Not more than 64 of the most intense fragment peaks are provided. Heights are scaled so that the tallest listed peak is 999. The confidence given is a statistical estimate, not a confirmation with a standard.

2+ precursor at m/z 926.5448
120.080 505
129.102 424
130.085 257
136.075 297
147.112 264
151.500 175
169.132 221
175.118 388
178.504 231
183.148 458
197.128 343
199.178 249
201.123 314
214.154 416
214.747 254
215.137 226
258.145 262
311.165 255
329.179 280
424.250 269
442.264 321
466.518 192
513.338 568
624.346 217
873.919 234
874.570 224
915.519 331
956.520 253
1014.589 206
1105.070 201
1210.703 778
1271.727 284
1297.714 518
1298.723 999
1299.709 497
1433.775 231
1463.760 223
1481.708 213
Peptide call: QISLLSPVVVDSTPLGVK - 90%
PTMs: none; Error: +1.8 ppm; Matched intensity: 39%; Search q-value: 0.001; Measured neutral mass: 1851.075 Da
Fragment matches:
y1 147.112
y5 513.338
y9 915.519
y10 1014.589
y12 1210.703
y13 1297.714
b3 329.179
b4 442.264
y1-18 129.102
y1-17 130.085
b3-18 311.165
b4-18 424.250
a2 214.154

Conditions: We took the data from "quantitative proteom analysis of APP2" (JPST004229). organism=Arabidopsis thaliana. The study examines how Rubisco large subunit (RbcL) in Arabidopsis is processed at its N-terminus by chloroplast aminopeptidases (MetAP1C, AMPP2) and the acetyltransferase GNAT7. It asks how disrupting this pathway affects Rubisco assembly, stimulation and stability. This dataset is a quantitative proteome analysis related to AMPP2. Digestion: trypsin. How were the spectra acquired? On Orbitrap Exploris 480, using HCD.